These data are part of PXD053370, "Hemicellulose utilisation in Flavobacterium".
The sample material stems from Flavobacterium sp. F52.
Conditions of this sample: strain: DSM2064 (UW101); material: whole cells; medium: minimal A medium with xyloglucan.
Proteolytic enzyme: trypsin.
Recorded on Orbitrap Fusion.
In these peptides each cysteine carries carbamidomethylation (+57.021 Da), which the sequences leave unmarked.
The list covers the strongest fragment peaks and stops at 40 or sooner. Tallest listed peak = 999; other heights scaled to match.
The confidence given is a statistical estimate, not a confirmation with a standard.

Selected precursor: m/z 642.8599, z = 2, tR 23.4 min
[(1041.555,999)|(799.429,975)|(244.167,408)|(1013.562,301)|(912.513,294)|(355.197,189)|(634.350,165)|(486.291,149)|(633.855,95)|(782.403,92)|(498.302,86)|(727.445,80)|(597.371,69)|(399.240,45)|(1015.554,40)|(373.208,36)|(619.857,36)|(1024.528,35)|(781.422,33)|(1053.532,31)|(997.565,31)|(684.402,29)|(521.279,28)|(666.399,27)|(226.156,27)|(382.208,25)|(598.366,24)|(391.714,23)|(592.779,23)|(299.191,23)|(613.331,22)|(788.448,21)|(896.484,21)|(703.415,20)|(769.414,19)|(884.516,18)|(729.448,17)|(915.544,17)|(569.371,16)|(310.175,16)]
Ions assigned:
y2 +PK 244.167
y3 +E 373.208
y4 +I 486.291
b4 498.302
b5 +V 597.371
b5++ 299.191
b6 +S 684.402
b7 +D 799.429
b8 +I 912.513
b9 +E 1041.555
b9++ 521.279
y2-H2O 226.156
y3-H2O 355.197
y7-H2O 769.414
b3-NH3 382.208
b7-H2O 781.422
b7-NH3 782.403
b9-NH3 1024.528
a8 884.516
a9 1013.562
prec-H2O++ 633.855
prec-NH3++ 634.350
Sequences that fit:
  RIEVVSDIEPK (prob. 99%)
Modified residues: none
Mass error: -2.5 ppm
Backbone bonds with an ion: 6 of 10
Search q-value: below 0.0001
Neutral mass: 1283.705 Da